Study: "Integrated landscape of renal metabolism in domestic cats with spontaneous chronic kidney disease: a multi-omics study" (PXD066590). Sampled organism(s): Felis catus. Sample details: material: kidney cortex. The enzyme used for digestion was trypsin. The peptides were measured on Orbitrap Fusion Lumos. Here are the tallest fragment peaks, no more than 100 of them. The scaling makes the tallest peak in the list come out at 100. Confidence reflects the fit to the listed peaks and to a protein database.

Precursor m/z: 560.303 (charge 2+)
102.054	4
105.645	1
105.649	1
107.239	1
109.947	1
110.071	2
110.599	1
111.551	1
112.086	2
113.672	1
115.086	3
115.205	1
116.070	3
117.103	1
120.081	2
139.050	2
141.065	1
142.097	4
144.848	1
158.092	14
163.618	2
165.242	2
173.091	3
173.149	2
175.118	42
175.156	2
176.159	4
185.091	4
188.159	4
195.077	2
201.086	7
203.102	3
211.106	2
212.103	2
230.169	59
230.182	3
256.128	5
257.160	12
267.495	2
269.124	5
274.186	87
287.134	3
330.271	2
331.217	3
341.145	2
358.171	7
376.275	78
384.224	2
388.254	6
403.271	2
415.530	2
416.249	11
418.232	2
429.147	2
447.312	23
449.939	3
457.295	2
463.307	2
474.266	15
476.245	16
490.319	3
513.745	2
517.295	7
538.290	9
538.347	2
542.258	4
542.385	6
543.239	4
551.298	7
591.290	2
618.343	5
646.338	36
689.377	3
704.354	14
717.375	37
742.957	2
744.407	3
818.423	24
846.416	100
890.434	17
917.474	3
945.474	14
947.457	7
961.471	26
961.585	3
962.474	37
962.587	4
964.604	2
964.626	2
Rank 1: (+229.16)-WTEAEVR
Probability correct: 0.98
Modifications: a TMT 6/10/11-plex tag on the N-terminus
Calculated mass: 1118.5923 Da
Bonds covered: 6 of 6
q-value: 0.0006
Observed mass: 1118.591 Da
Peak annotations: 846.416 is b5, 274.186 is y2, 230.169 is whole tag, 175.118 is y1, 717.375 is b4, 646.338 is b3, 818.423 is a5, 474.266 is y4, 704.354 is y6, 158.092 is y1-NH3, 257.160 is y2-NH3, 416.249 is b1, 201.086 is int(EA), 551.298 is prec-H2O²⁺, 517.295 is b2, 388.254 is a1, 618.343 is a3, 102.054 is immonium E, 173.091 is int(EA-CO), 689.377 is a4, 112.086 is immonium R-NH3